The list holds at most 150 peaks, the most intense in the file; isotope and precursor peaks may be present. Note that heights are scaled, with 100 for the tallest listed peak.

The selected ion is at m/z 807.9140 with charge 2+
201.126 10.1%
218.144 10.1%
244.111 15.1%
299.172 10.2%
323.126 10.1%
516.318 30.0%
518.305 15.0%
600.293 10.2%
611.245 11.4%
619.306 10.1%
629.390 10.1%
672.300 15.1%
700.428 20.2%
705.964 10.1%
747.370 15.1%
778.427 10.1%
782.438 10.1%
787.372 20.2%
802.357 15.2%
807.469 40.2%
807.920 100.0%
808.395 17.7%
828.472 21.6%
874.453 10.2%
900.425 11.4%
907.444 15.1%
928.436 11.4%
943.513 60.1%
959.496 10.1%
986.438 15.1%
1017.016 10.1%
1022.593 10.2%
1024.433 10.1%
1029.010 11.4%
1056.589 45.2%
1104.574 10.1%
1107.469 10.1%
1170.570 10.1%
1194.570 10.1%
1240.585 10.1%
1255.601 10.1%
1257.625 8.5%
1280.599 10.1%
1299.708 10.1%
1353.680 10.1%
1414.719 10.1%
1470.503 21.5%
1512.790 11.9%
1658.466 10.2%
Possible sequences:
#1 ISDDQLDQAIANIAK	high
PTMs: none | Theoretical neutral mass: 1613.8261 Da | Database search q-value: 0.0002
Fragment assignments: 201.126 b2, 218.144 y2, 299.172 int. IAN, 516.318 y5, 629.390 y6, 672.300 b6, 700.428 y7, 787.372 b7, 807.920 precursor^2, 828.472 y8, 943.513 y9, 986.438 b9, 1056.589 y10, 1170.570 b11, 1299.708 y12, 1414.719 y13

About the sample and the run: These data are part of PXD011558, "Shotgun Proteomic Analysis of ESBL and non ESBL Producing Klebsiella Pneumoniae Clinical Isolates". The sample material stems from Klebsiella pneumoniae subsp. pneumoniae KP5-1. Protease used: trypsin. Measured on TripleTOF 5600.